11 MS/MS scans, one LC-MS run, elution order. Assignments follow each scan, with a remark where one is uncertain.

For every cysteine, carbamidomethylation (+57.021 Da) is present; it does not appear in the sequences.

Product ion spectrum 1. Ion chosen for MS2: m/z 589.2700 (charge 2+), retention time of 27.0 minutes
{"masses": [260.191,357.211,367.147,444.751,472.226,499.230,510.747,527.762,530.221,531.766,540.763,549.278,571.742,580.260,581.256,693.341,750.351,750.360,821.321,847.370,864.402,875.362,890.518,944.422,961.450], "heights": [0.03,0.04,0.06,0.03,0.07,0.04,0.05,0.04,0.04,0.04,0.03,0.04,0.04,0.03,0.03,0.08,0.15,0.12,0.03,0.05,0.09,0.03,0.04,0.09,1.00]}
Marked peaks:
y5: 549.278
y7 +GS: 693.341
y8 +G: 750.360
y9 +N: 864.402
y10 +P: 961.450
y9-NH3: 847.370
y10-NH3: 944.422
y10-H2O 2+: 472.226
p-H2O 2+: 580.260
Peptide candidates: {"DTPNGGSATAMR": "strong, 90%"}

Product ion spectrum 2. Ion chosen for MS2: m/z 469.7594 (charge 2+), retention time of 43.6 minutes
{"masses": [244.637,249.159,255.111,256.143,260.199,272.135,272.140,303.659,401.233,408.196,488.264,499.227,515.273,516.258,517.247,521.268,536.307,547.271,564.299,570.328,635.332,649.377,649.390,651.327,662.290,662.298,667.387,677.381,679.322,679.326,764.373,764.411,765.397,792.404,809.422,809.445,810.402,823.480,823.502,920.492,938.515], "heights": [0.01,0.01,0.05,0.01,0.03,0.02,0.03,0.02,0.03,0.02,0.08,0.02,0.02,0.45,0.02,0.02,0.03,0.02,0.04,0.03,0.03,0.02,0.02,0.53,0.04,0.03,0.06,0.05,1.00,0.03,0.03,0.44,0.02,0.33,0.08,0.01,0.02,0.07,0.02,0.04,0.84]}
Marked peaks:
y2 +IK: 260.199
y4 +FY: 570.328
y5 +P: 667.387
y6 +R: 823.480
b2 +DR: 272.135
b4 +PF: 516.258
b5 +Y: 679.322
b6 +I: 792.404
b2-NH3: 255.111
b4-NH3: 499.227
b5-NH3: 662.290
a4: 488.264
a5: 651.327
a6: 764.411
p: 938.515
int(RPF): 401.233
int(PFY): 408.196
Peptide candidates: {"DRPFYIK": "very strong, 99%"}

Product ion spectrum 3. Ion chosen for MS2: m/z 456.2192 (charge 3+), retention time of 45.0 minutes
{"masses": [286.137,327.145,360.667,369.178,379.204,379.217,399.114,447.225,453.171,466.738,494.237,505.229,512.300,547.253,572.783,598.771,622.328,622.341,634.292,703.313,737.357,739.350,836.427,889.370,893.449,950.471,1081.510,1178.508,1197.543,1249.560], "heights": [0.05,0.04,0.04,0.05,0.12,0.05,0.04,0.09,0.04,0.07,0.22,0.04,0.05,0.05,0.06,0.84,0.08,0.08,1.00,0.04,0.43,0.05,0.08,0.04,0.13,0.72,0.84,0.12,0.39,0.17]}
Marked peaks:
y3 +FGR: 379.204
y4 +D: 494.237
y5 +K: 622.328
y6 +D: 737.357
y6 2+: 369.178
y7 +V: 836.427
y8 +G: 893.449
y8 2+: 447.225
y9 +G: 950.471
y10 +M: 1081.510
y11 2+ +D: 598.771
y12 2+ +A: 634.292
b3 +VAD: 286.137
y6-NH3 2+: 360.667
y9-H2O 2+: 466.738
y11-H2O: 1178.508
y12-H2O: 1249.560
Peptide candidates: {"VADMGGVDKDFGR": "very strong, 99%"}

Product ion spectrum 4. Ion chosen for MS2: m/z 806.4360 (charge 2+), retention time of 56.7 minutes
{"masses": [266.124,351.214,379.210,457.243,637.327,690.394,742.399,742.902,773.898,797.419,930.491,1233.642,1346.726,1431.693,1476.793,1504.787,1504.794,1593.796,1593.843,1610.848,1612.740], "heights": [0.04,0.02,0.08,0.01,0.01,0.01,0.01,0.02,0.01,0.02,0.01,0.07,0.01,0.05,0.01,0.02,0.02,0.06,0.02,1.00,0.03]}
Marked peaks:
y5: 637.327
y11: 1233.642
y12 +L: 1346.726
y13 2+ +H: 742.399
b3 +AGH: 266.124
b4 +L: 379.210
b7 +PTL: 690.394
a4: 351.214
p-H2O 2+: 797.419
y13 2+ M+1: 742.902
Peptide candidates: {"AGHLPTLDAVAQYQK": "strong, 90%"}

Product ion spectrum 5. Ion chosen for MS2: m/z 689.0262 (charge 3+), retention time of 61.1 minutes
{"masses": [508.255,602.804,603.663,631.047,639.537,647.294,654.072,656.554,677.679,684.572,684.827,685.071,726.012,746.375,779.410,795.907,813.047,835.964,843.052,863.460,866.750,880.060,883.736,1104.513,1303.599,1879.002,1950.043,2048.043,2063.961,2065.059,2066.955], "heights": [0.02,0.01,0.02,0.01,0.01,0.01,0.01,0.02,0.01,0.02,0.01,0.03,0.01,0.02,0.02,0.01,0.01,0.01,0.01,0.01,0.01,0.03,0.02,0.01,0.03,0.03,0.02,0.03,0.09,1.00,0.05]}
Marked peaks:
y6: 647.294
y7 +V: 746.375
y14 2+: 779.410
y15 2+ +I: 835.964
y17 +AH: 1879.002
y18 +A: 1950.043
b5: 508.255
b8 +LIE: 863.460
b15 2+: 795.907
p: 2065.059
Peptide candidates: {"DAAHILIEVNDKVGDEQAK": "strong, 90%"}

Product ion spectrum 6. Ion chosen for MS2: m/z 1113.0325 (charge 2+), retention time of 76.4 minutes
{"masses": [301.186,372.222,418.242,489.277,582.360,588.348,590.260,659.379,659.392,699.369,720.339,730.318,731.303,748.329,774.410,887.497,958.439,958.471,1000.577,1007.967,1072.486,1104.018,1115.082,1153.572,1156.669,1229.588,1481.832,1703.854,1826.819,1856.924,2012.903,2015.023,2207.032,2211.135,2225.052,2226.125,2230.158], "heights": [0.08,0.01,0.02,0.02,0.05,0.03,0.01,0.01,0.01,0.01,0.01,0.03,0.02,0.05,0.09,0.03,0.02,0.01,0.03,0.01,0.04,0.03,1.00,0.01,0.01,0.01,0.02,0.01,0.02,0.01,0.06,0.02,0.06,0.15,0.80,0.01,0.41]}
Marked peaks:
y3 +PGK: 301.186
y4 +A: 372.222
y6 +PL: 582.360
y11: 1153.572
y17: 1826.819
y18 +W: 2012.903
b8: 958.439
b9 +N: 1072.486
p-H2O 2+: 1104.018
p: 2225.052
Peptide candidates: {"LVWNWDSGNPDETEPLAPGK": "strong, 90%"}

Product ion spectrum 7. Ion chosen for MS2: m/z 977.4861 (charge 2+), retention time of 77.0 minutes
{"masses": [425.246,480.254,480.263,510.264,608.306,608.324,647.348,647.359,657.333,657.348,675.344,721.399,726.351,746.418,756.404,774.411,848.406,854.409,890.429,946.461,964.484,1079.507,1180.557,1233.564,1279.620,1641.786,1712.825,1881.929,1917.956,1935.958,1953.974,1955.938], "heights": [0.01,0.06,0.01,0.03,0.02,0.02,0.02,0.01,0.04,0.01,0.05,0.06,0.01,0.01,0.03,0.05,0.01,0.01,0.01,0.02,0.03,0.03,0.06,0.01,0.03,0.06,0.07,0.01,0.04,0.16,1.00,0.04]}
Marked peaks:
y4: 480.254
y5 +Q: 608.324
y6 +L: 721.399
y8 +NE: 964.484
y9 +D: 1079.507
y10 +T: 1180.557
y11 +V: 1279.620
y15: 1641.786
y16 +A: 1712.825
b8: 675.344
b9 +V: 774.411
b13: 1233.564
y8-H2O: 946.461
y16-NH3 2+: 848.406
b7-H2O: 510.264
b8-H2O: 657.333
b9-H2O: 756.404
a8: 647.348
a9: 746.418
Peptide candidates: {"AGLAGTGFVTDNELQSFAR": "very strong, 99%"}

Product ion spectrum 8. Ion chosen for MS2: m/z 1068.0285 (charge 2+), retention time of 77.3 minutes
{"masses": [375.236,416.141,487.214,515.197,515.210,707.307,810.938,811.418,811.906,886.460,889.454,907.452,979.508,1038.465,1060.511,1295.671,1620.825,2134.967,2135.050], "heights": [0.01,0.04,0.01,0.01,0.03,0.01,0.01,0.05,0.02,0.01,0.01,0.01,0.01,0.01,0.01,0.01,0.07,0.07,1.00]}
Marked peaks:
y7: 907.452
y11: 1295.671
y14 +PLD: 1620.825
y14 2+: 810.938
b4: 416.141
b5 +V: 515.210
y7-H2O: 889.454
a5: 487.214
p: 2135.050
Peptide candidates: {"DENGVPLDGIAFHPYYTVK": "weak, 60%"}

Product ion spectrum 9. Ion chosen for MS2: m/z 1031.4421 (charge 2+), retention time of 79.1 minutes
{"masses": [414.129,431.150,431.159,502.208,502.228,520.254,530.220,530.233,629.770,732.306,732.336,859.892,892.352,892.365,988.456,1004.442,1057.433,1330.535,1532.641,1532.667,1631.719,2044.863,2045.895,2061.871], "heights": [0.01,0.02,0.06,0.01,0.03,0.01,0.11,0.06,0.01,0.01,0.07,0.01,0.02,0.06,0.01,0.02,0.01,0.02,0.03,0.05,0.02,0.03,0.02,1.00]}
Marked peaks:
y5: 520.254
y7 +PD: 732.336
y8 +C: 892.365
y13: 1532.641
y14 +V: 1631.719
b3 +WED: 431.159
b4 +V: 530.220
b8: 1057.433
b10 +LC: 1330.535
a4: 502.228
p: 2061.871
Peptide candidates: {"WEDVPEDWLCPDCGVGK": "strong, 90%"}

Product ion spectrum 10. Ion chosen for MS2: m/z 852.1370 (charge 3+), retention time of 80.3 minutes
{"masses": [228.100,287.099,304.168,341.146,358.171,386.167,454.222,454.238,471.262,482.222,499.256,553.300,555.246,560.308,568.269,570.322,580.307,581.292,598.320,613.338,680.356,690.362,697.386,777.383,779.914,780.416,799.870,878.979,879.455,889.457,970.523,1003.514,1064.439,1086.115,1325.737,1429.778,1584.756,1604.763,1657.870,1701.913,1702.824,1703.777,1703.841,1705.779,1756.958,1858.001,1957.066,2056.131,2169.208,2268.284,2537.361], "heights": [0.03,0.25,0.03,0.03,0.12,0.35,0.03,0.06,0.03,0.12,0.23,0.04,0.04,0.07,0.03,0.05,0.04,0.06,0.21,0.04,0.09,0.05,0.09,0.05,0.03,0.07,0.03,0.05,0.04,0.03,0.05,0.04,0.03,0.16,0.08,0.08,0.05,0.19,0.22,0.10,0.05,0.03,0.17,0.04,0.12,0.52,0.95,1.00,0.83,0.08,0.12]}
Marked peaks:
y5: 560.308
y8 +SIE: 889.457
y13: 1429.778
y14 2+ +E: 779.914
y15 +V: 1657.870
y16 +V: 1756.958
y16 2+: 878.979
y17 +T: 1858.001
y18 +V: 1957.066
y19 +V: 2056.131
y20 +L: 2169.208
y21 +V: 2268.284
b3 +DGN: 287.099
b4 +V: 386.167
b5 +L: 499.256
b6 +V: 598.320
b7 +V: 697.386
y18-NH3 2+: 970.523
b5-NH3: 482.222
b6-H2O: 580.307
b6-NH3: 581.292
b7-NH3: 680.356
b8-H2O: 780.416
a4: 358.171
a6: 570.322
Peptide candidates: {"DGNVLVVTVVERPSISSIEIEGNK": "strong, 90%"}

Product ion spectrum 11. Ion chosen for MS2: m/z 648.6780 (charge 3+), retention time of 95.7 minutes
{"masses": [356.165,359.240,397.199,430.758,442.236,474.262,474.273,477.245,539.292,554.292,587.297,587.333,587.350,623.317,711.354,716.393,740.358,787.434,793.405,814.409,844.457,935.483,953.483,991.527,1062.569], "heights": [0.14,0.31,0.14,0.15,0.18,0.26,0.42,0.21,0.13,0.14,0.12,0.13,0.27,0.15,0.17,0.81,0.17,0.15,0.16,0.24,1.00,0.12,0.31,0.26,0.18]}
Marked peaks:
y3 +ALR: 359.240
y4 +D: 474.262
y5 +L: 587.350
y6 +E: 716.393
y7 +A: 787.434
y8 +G: 844.457
y9 +F: 991.527
y10 +A: 1062.569
b9: 953.483
b7-H2O: 793.405
b9-H2O: 935.483
Peptide candidates: {"ELTPEQLAAFGAELDALR": "strong, 90%"}

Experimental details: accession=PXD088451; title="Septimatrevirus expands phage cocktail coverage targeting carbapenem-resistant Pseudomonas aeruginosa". Cleaved with trypsin. The measurements were made on timsTOF HT.